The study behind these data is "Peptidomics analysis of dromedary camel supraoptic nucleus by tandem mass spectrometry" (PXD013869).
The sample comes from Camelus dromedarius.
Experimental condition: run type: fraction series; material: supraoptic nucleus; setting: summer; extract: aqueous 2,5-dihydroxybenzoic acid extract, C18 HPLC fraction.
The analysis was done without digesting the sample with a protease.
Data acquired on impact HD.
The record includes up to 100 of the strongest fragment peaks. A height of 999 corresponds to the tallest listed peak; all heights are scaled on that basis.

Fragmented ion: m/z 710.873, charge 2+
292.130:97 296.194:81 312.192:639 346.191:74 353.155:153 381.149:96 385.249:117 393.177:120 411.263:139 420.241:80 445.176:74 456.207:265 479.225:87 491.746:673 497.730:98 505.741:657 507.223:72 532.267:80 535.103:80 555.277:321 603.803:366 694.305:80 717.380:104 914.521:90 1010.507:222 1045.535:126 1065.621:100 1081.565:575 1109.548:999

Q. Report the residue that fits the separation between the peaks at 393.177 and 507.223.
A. Spacing 114.046 -> asparagine (N), residue mass 114.043.

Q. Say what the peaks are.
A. 312.192 -> y(3); 411.263 -> y(4); 914.521 -> y(8); 292.130 -> b(3); 393.177 -> b(4); 507.223 -> b(5); 456.207 -> b(8)^2; 505.741 -> b(9)^2; 1109.548 -> b(10); 555.277 -> b(10)^2; 603.803 -> b(11)^2; 1065.621 -> y(10)-64; 1045.535 -> b(10)-64; 479.225 -> a(5); 1081.565 -> a(10); 296.194 -> int VVP

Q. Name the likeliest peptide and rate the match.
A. SGFTNTM(+15.99)RVVPVP (0.99)